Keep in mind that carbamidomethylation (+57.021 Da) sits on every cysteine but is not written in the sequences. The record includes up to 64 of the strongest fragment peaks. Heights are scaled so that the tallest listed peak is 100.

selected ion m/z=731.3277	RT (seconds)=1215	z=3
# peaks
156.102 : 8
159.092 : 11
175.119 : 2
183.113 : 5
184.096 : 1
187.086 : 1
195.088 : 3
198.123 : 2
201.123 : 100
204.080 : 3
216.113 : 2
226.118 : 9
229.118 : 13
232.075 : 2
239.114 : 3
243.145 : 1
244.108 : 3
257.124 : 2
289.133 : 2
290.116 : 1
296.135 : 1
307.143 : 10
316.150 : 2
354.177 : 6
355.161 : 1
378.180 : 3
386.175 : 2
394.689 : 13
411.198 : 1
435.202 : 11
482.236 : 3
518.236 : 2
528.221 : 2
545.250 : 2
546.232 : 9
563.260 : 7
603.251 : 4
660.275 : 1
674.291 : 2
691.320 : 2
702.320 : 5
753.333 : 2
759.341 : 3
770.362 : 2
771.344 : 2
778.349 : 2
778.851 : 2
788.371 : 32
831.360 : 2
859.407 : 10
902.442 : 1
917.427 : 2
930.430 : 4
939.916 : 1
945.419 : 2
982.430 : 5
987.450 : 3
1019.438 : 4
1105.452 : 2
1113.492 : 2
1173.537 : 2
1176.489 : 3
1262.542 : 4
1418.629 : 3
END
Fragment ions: immonium W (159.092), int(HG) (195.088), int(PQ-CO) (198.123), a2 (201.123), int(CA-CO) (204.080), int(GW-CO) (216.113), int(PQ) (226.118), b2 (229.118), int(CA) (232.075), int(TH) (239.114), int(GW) (244.108), int(QQ) (257.124), y2-H2O (289.133), y2-NH3 (290.116), int(THG) (296.135), y2 (307.143), b3 (316.150), int(PQQ) (354.177), b4-H2O (355.161), y3 (378.180), y7-NH3++ (386.175), y7++ (394.689), int(PQQG) (411.198), y4 (435.202), int(PQQGA) (482.236), y5-NH3 (546.232), y5 (563.260), y6-NH3 (674.291), y6 (691.320), y7-NH3 (771.344), y14++ (778.349), y14++ 13C (778.851), y7 (788.371), b8 (831.360), y8 (859.407), a9 (902.442), b9 (930.430), y18++ (982.430), b10 (987.450), y9 (1019.438), b11 (1173.537), y11 (1262.542), y13 (1418.629)
Assignment: DISGYTHGVGWCAPQQGACK
Probability correct: 99%
Modified residues: only the fixed ones
Calculated mass: 2190.9575 Da
Precursor mass error: +1.7 ppm
Explained intensity: 85%
Cleavages seen: 15 of 19
Stretches of unproven order: D1-I2, G4-T6, C19-K20

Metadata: Enzyme used for proteolysis: trypsin. Instrument: Q Exactive (fragmentation by HCD).